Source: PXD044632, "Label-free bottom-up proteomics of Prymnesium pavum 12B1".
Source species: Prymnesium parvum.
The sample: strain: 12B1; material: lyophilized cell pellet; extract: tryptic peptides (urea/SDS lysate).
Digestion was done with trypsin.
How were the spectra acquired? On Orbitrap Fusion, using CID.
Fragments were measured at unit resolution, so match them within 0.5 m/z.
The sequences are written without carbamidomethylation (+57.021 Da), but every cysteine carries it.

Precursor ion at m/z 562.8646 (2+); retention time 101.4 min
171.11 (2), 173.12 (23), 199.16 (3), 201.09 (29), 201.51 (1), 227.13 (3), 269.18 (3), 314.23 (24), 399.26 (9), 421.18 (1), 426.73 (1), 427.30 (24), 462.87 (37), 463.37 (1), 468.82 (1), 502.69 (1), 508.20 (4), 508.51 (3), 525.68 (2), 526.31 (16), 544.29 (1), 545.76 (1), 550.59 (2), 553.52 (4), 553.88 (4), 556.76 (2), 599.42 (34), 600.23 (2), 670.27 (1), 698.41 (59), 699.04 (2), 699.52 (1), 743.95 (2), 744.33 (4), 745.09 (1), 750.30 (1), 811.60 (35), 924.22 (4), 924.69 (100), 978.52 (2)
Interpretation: TVLIVPELLK - 99%
Modifications: none | Chemical formula: C54H97N11O14 | Calculated monoisotopic mass: 1123.7216 Da | Matched intensity: 88% | Taxon: Prymnesium parvum | Order taken from the database: T1-V2, P6-K10
Fragment ions:
171.11 2 ?
173.12 23 a2
199.16 3 ?
201.09 29 b2
201.51 1 ?
227.13 3 ?
269.18 3 ?
314.23 24 b3
399.26 9 a4
421.18 1 ?
426.73 1 ?
427.30 24 b4
462.87 37 y8++
463.37 1 ?
468.82 1 ?
502.69 1 ?
508.20 4 ?
508.51 3 b5-H2O
525.68 2 ?
526.31 16 b5
544.29 1 ?
545.76 1 ?
550.59 2 ?
553.52 4 ?
553.88 4 parent-H2O++
556.76 2 ?
599.42 34 y5
600.23 2 y5 isotope
670.27 1 ?
698.41 59 y6
699.04 2 ?
699.52 1 ?
743.95 2 ?
744.33 4 ?
745.09 1 ?
750.30 1 ?
811.60 35 y7
924.22 4 ?
924.69 100 y8
978.52 2 ?